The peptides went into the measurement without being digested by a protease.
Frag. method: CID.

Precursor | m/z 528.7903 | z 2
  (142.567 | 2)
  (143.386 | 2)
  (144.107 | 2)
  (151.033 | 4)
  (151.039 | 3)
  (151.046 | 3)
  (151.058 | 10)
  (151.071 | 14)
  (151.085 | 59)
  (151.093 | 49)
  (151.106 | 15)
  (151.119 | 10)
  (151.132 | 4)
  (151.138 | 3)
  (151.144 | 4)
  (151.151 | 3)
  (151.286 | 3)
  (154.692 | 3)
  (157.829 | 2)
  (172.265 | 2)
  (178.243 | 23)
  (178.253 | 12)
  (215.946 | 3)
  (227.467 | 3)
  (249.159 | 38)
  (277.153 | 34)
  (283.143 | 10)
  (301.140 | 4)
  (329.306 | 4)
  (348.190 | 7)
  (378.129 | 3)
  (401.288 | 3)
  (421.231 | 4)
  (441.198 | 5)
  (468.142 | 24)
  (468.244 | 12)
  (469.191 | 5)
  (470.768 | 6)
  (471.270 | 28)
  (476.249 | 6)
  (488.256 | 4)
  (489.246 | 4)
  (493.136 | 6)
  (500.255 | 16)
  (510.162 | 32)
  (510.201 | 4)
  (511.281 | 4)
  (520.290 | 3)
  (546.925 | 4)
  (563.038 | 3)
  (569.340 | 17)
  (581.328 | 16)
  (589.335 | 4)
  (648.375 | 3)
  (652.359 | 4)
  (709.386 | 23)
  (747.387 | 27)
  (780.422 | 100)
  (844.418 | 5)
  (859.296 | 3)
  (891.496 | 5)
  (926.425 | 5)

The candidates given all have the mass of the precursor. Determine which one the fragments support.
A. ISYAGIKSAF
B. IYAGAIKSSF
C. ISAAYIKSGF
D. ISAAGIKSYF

B fits best. Matched b and y ions: 1 for A, 10 for B, 1 for C and 1 for D.

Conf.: 0.99
Peak assignments: 249.159 a2, 277.153 b2, 348.190 b3, 468.244 y4, 476.249 b5, 581.328 y5, 589.335 b6, 652.359 y6, 709.386 y7, 780.422 y8, 891.496 b9